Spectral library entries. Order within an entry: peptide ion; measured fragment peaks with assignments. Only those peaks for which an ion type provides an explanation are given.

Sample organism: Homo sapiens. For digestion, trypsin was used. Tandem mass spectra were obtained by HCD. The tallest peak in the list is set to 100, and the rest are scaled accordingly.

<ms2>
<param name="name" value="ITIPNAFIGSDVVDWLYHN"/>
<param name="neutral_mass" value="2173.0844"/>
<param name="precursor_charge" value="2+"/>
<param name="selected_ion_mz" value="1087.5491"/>
<mz_array>110.071 120.081 136.076 159.092 184.108 187.144 197.128 212.103 215.139 252.110 270.120 283.140 301.130 310.212 325.187 396.224 414.212 430.208 433.182 543.292 546.267 592.345 600.315 610.356 732.346 739.414 757.424 830.344 847.374 852.501 914.933 915.433 923.940 946.442 980.486 1045.507 1160.537 1247.569 1287.571 1304.590 1417.672 1564.741 1635.788 1749.828 1829.846 1846.877</mz_array>
<intensity_array>11 6 3 10 5 7 38 46 22 5 50 81 9 36 7 12 4 73 35 46 23 7 9 4 34 16 6 4 23 4 6 18 59 15 11 15 17 20 9 100 45 26 12 4 4 22</intensity_array>
<assignment>"immonium H" "immonium F" "immonium Y" "immonium W" "internal-PN-CO" "a2" "b2-H2O" "internal-PN" "b2" "y2-H2O" "y2" "internal-PNA" "internal-YH" "b3-H2O" "internal-IPN" "internal-IPNA" "internal-LYH" "internal-PNAF" "y3" "internal-PNAFI" "y4" "b6-H2O" "internal-PNAFIG" "b6" "y5" "b7-H2O" "b7" "y6-NH3" "y6" "b8-H2O" "y16-H2O 2+" "y16-NH3 2+" "y16 2+" "y7" "y17 2+" "y8" "y9" "y10" "y11-NH3" "y11" "y12" "y13" "y14" "y15" "y16-NH3" "y16"</assignment>
</ms2>
Posterior probability: 99%